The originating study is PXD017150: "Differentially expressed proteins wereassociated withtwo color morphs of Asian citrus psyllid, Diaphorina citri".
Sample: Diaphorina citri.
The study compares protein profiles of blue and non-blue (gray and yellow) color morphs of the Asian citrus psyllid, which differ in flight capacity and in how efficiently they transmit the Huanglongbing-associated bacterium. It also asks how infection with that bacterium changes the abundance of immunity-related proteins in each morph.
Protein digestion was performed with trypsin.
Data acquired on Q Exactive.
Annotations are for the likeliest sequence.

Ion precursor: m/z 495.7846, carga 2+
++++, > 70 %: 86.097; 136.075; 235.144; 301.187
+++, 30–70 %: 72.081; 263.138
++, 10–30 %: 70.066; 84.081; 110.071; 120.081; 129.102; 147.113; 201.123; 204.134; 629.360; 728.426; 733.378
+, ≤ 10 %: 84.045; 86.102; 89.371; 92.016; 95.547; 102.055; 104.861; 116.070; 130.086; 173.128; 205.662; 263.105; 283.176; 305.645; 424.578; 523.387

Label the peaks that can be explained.
y1 +K (147.11) | y2 +G (204.13) | y3 +P (301.19) | y7 (629.36) | y8 +V (728.43) | b2 +VY (263.14) | y1-18 (129.10) | y1-17 (130.09) | y3-18 (283.18) | a2 (235.14) | P immonium (70.07) | V immonium (72.08) | K-17 immonium (84.08) | L/I immonium (86.10) | Y immonium (136.08)

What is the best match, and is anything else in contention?
VYVGGTIPGK (99%)

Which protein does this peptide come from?
Uncharacterized protein LOC103515877 (LOC103515877, A0A3Q0JBZ8), residues 165 to 174.

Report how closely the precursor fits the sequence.
With a calculated m/z of 495.7846, the error comes to +0.1 ppm.

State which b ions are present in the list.
b2.